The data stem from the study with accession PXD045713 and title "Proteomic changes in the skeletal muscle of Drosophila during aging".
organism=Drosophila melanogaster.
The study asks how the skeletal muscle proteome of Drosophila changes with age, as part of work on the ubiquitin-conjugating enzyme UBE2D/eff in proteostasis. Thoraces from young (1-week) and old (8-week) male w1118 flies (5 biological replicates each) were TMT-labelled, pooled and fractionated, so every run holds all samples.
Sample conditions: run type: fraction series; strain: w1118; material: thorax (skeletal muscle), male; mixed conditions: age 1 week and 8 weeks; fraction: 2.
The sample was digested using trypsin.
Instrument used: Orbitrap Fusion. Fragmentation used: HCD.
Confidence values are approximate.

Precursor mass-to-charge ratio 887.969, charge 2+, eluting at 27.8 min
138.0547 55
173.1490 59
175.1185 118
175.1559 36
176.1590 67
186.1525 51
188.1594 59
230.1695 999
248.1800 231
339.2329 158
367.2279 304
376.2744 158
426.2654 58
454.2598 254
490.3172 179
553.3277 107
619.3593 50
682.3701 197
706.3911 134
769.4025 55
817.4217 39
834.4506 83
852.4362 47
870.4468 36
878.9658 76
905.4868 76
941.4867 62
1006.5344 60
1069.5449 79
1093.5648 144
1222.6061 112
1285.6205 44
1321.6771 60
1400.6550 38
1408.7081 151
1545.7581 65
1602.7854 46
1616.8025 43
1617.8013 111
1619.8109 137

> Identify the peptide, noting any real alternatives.
(tmt)-HSVESTAQSENK(tmt) - secure, 99%

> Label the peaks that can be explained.
cleaved tag 230.17 | b1 367.23 | b2 454.26 | b4 682.37 | y2 490.32 | a1 339.23 | y1 376.27 | y11 1408.71 | y8 1093.56 | y4 706.39 | y9 1222.61 | b3 553.33 | y5 834.45 | b8 1069.54 | precursor-H2O 2+ 878.97 | y6 905.49 | b7 941.49 | y10 1321.68 | y7 1006.53 | a2 426.27 | b5 769.40 | y3 619.36 | b6-H2O 852.44 | b10 1285.62 | y5-NH3 817.42 | b6 870.45